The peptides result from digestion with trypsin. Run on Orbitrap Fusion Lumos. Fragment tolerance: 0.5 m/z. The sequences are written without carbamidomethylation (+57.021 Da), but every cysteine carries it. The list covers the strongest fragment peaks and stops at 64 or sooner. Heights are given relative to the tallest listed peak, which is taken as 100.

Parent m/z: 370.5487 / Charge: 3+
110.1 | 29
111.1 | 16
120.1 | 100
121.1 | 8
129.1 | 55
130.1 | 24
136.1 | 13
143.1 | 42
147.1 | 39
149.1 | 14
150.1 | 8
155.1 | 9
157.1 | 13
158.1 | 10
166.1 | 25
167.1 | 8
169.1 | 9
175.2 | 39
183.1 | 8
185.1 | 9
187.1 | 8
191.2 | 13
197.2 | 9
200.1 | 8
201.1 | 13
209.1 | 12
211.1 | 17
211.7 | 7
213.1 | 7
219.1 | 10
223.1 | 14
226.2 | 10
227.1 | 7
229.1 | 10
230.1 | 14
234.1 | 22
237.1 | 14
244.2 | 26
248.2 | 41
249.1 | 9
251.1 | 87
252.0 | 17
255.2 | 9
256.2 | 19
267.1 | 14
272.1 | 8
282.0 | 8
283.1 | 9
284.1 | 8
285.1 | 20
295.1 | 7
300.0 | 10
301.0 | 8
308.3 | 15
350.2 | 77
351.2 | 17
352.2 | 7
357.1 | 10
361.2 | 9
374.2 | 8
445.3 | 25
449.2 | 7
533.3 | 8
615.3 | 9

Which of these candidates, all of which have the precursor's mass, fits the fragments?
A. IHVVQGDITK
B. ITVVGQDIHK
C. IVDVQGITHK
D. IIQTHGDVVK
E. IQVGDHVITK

A, i.e. IHVVQGDITK.

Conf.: confident, 99%
Peak assignments:
ion	m/z
y1	147.1
y2	248.2
y3	361.2
y5	533.3
y5++	267.1
b2	251.1
b3	350.2
b4	449.2
y1-H2O	129.1
a2	223.1
imm(H)	110.1
b3 isotope	351.2